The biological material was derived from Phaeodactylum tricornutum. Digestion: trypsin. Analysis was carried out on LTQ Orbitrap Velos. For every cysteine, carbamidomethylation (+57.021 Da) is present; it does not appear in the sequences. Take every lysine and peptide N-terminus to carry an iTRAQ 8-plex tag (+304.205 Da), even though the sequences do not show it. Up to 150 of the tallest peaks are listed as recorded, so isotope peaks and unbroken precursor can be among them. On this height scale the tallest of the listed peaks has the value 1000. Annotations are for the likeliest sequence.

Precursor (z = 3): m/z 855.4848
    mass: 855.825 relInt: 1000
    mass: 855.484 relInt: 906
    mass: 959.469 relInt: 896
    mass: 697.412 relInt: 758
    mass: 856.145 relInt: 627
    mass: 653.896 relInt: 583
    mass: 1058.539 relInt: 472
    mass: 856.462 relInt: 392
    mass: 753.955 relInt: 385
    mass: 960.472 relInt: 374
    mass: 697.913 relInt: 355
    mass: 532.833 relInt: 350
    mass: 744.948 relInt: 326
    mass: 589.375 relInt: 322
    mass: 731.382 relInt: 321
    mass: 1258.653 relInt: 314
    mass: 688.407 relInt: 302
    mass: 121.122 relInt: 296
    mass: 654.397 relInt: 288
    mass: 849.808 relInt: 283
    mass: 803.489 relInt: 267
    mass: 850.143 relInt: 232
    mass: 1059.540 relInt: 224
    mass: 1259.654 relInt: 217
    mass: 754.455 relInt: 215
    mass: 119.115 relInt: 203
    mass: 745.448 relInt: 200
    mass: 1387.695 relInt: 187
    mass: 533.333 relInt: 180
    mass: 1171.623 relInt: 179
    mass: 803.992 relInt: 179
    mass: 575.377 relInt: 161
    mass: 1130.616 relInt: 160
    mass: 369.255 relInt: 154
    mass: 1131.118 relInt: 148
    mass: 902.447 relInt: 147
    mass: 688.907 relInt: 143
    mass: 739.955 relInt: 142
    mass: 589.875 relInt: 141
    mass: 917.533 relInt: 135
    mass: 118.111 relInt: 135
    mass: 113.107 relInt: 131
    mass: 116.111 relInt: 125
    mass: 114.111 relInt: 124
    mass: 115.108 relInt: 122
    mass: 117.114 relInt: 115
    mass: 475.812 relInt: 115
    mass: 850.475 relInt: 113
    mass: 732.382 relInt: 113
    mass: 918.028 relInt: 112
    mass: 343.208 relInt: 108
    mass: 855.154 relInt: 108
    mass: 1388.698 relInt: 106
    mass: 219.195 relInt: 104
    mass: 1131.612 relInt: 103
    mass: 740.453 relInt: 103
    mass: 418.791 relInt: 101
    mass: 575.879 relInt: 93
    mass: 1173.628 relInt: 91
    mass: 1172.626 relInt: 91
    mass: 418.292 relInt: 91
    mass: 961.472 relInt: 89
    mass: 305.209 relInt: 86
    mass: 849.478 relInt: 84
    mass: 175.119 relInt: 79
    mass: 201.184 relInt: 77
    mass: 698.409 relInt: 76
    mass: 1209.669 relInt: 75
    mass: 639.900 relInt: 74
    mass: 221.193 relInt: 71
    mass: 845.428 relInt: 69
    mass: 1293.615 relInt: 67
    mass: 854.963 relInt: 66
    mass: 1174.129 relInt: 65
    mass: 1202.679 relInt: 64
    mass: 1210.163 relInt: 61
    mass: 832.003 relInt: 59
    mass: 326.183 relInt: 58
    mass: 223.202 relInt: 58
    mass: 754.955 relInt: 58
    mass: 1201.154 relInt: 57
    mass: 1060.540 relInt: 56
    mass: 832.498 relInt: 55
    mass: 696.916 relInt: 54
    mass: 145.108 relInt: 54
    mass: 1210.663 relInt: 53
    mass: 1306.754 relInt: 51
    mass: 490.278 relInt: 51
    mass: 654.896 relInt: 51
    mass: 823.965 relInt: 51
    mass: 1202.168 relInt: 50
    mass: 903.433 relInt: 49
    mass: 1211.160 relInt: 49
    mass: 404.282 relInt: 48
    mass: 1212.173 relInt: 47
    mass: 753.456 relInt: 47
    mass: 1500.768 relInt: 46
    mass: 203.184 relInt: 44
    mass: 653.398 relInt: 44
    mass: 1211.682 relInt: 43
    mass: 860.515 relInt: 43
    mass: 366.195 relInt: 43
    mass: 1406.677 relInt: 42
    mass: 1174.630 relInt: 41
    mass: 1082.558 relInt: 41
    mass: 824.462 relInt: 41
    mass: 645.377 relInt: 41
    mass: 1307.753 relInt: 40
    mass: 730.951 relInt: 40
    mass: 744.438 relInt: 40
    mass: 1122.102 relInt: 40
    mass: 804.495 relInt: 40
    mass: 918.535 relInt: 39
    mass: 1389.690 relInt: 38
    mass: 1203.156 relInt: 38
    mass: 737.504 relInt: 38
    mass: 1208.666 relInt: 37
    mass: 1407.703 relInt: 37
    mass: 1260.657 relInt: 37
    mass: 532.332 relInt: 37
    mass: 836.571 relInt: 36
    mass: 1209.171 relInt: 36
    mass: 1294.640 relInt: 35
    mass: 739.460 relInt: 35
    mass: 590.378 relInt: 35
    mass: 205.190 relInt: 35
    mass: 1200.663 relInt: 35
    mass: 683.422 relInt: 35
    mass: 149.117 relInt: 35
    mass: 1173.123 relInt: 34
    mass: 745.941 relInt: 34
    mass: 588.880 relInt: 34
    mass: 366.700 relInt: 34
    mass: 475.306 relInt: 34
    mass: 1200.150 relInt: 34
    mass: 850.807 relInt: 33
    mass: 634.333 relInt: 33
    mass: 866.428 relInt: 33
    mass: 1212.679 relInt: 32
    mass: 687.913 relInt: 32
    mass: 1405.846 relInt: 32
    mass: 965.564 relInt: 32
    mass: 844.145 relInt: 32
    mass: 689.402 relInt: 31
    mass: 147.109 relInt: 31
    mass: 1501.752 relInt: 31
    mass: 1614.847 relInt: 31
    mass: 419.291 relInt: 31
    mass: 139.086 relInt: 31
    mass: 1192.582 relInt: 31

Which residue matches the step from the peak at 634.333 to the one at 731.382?
Subtraction gives 97.049, which matches the residue mass of proline (P) (97.053).

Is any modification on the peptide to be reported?
No, none.

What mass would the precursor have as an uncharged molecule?
Take the m/z, subtract 1.00728, multiply what remains by 3, and you get 2563.433 Da.

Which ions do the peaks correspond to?
175.119: y1 +R
343.208: y3 +PA
490.278: y4 +F
634.333: y6 +GS
731.382: y7 +P
366.195: y7^2
845.428: y8 +N
902.447: y9 +G
959.469: y10 +G
1058.539: y11 +V
1171.623: y12 +L
1258.653: y13 +S
1387.695: y14 +E
1500.768: y15 +L
1614.847: y16 +N
737.504: b1 +K
369.255: b1^2
836.571: b2 +V
418.791: b2^2
475.812: b3^2 +N
532.833: b4^2 +N
589.375: b5^2 +L
653.896: b6^2 +E
697.412: b7^2 +S
753.955: b8^2 +L
803.489: b9^2 +V
832.003: b10^2 +G
860.515: b11^2 +G
917.533: b12^2 +N
326.183: y3-NH3
645.377: b6-NH3^2
688.407: b7-H2O^2
744.948: b8-H2O^2
849.478: p-H2O^3
849.808: p-NH3^3
855.484: p^3
113.107: reporter ion
114.111: reporter ion
115.108: reporter ion
116.111: reporter ion
117.114: reporter ion
118.111: reporter ion
119.115: reporter ion
121.122: reporter ion
366.700: y7^2 isotope
419.291: b2^2 isotope
533.333: b4^2 isotope
589.875: b5^2 isotope
590.378: b5^2 2nd isotope
654.397: b6^2 isotope
654.896: b6^2 2nd isotope
688.907: b7-H2O^2 isotope
697.913: b7^2 isotope
698.409: b7^2 2nd isotope
732.382: y7 isotope
745.448: b8-H2O^2 isotope
754.455: b8^2 isotope
754.955: b8^2 2nd isotope
803.992: b9^2 isotope
804.495: b9^2 2nd isotope
832.498: b10^2 isotope
850.143: p-NH3^3 isotope
850.475: p-NH3^3 2nd isotope
850.807: p-NH3^3 3rd isotope
855.825: p^3 isotope
918.028: b12^2 isotope
918.535: b12^2 2nd isotope
960.472: y10 isotope
961.472: y10 2nd isotope
1059.540: y11 isotope
1060.540: y11 2nd isotope
1172.626: y12 isotope
1173.628: y12 2nd isotope
1174.630: y12 3rd isotope
1259.654: y13 isotope
1260.657: y13 2nd isotope
1388.698: y14 isotope
1389.690: y14 2nd isotope

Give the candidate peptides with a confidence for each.
KVNNLESLVGGNPGSFPAR (confidence 99%)

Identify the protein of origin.
Adenylosuccinate synthetase (PHATRDRAFT_26256, B7FUM7), residues 61 to 79.

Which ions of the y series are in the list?
y1, y3, y4, y6, y7, y8, y9, y10, y11, y12, y13, y14, y15 and y16.

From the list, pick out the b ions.
b1, b2, b3, b4, b5, b6, b7, b8, b9, b10, b11 and b12.